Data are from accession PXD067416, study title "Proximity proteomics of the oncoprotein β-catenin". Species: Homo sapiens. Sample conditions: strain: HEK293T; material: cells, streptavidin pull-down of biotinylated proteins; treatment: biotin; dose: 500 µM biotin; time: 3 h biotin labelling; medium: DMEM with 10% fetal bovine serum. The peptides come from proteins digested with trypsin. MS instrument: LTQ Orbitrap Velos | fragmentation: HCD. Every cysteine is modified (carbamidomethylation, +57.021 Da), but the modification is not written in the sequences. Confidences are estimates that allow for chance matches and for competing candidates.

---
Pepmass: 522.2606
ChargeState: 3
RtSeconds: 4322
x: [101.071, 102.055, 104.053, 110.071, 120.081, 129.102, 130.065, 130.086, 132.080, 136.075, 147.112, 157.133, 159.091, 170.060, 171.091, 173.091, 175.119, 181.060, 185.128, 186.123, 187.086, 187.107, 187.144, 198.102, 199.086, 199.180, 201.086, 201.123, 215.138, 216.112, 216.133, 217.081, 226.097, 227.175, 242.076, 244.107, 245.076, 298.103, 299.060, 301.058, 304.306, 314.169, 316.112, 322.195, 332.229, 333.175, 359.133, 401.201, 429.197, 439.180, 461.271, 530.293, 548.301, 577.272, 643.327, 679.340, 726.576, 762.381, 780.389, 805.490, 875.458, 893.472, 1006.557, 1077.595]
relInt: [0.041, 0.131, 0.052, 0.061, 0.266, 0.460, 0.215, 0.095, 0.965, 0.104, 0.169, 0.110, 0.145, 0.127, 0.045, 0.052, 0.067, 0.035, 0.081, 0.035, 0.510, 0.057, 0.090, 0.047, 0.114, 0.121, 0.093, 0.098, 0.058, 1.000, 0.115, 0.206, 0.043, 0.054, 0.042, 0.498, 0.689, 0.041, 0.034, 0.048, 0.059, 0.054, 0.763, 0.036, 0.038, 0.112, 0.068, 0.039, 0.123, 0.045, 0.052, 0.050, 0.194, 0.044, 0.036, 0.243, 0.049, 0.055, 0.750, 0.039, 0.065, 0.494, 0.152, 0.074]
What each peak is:
  216.112 a2
  316.112 int. DEA
  780.389 y7
  244.107 b2
  893.472 y8
  129.102 y1-H2O
  679.340 y6
  548.301 y5
  147.112 y1
  1006.557 y9
  159.091 imm(W)
  102.055 imm(E)
  429.197 int. DEAL
  333.175 y3
  130.086 y1-NH3
  1077.595 y10
  359.133 b3
  875.458 y8-H2O
  762.381 y7-H2O
  314.169 int. EAL
  104.053 imm(M)
  461.271 y4
  530.293 y5-H2O
  226.097 b2-H2O
  298.103 int. DEA-H2O
Potential peptides:
1. GWDEALLTMSKGEK, 99%
PTMs: none
Share of listed intensity explained: 54%
Bond coverage: 11 of 13
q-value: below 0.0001
Taxon: Homo sapiens
Residues the ladder does not order: G1-W2, G12-E13